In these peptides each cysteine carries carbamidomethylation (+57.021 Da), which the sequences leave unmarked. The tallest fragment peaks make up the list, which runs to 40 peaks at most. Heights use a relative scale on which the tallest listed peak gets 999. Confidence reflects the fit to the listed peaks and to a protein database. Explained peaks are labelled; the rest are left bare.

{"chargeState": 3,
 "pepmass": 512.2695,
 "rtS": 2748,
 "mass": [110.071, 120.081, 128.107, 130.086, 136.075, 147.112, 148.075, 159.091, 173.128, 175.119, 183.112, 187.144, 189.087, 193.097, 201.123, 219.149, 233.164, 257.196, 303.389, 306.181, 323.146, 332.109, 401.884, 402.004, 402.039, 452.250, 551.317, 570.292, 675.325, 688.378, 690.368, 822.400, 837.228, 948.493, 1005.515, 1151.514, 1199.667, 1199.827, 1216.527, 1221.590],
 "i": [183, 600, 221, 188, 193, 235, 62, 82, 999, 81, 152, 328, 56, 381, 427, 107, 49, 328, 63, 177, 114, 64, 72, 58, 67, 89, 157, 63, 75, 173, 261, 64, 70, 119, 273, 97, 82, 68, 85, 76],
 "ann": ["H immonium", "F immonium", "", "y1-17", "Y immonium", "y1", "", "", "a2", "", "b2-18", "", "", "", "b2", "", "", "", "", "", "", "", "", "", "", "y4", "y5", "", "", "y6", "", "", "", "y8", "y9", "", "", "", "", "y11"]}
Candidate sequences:
1. VTLSEGPYHVASFK, very strong
Chemical formula: C71H107N17O21; Precursor error: +2.6 ppm; Intensity explained: 55%; Backbone bonds with an ion: 8 of 13; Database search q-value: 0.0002; Observed mass: 1533.787 Da

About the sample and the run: The specimen is from Schistosoma mansoni. Experimental condition: material: esophageal fragment of adult worm; time: adult, 45 days after mouse infection. Digestion enzyme: trypsin. MS/MS acquired on Q Exactive HF.